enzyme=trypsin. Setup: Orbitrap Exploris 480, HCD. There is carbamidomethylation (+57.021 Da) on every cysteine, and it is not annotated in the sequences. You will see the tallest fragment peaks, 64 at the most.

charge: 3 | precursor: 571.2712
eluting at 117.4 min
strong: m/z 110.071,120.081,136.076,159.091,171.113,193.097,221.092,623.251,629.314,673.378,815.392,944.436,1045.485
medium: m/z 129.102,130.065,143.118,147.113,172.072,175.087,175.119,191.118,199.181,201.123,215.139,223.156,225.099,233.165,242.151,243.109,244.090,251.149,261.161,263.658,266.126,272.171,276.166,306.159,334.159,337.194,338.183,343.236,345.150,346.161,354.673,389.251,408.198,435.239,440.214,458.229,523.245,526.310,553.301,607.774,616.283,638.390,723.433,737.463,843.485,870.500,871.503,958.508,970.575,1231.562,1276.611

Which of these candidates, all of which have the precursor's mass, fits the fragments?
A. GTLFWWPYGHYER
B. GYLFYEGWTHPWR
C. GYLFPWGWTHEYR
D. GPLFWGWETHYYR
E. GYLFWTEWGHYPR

Candidate E, GYLFWTEWGHYPR. Matching b and y ions: 1 for A, 4 for B, 5 for C, 2 for D and 12 for E.

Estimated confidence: 99%
Peak identities: 110.071 -> imm(H), 120.081 -> imm(F), 136.076 -> imm(Y), 159.091 -> imm(W), 175.119 -> y1, 193.097 -> a2, 221.092 -> b2, 233.165 -> int. LF-CO, 261.161 -> int. LF, 272.171 -> y2, 408.198 -> y6²⁺, 435.239 -> y3, 523.245 -> y8²⁺, 607.774 -> y9-NH3²⁺, 616.283 -> y9²⁺, 629.314 -> y5, 815.392 -> y6, 944.436 -> y7, 1045.485 -> y8, 1231.562 -> y9